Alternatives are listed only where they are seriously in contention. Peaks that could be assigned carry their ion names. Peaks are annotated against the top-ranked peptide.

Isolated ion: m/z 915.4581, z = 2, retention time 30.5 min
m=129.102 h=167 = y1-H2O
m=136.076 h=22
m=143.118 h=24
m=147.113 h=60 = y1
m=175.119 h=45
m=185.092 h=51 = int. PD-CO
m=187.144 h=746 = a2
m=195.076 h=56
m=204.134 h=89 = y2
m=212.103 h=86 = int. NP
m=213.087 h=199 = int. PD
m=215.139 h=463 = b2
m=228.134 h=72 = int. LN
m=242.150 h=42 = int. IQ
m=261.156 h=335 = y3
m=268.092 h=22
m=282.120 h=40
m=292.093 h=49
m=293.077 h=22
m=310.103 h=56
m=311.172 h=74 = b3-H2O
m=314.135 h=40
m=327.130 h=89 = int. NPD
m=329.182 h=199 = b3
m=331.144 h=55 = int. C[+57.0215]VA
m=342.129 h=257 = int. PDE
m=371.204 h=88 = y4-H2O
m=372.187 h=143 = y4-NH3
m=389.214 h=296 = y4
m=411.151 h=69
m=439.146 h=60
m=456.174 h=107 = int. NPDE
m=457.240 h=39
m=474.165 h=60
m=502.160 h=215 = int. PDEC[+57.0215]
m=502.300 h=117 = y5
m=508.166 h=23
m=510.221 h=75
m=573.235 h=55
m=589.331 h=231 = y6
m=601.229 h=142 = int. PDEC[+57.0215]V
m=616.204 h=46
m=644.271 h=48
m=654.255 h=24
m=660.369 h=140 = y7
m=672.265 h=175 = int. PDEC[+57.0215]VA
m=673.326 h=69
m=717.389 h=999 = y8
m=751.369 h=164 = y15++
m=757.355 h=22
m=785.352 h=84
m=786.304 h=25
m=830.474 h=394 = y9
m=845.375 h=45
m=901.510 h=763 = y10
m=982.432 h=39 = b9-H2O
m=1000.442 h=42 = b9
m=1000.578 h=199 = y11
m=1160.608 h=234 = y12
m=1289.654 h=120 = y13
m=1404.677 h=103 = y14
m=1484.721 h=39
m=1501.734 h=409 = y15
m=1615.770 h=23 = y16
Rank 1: TLNPDEC[+57.0215]VAIGASIQGGK
ID confidence: almost certain
Mods: carbamidomethylation on C7
Chemical formula: C76H128N22O28S
Calculated monoisotopic mass: 1828.8989 Da
Matched intensity: 87%
Bonds covered: 16 of 17
Protein's organism: Roseburia intestinalis
Stretches of unproven order: T1-L2

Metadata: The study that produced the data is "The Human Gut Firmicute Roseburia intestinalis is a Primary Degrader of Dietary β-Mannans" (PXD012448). The material is from Roseburia intestinalis L1-82. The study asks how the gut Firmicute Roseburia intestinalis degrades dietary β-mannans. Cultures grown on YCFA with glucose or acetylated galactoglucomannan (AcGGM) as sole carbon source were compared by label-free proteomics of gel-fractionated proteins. Conditions of this sample: strain: L1-82; genome: PRJNA30005; medium: YCFA with 0.5% acetylated galactoglucomannan; time: mid-exponential phase. Peptides were generated by digestion with trypsin. The fragmentation method was HCD, and the measurements were made on Q Exactive.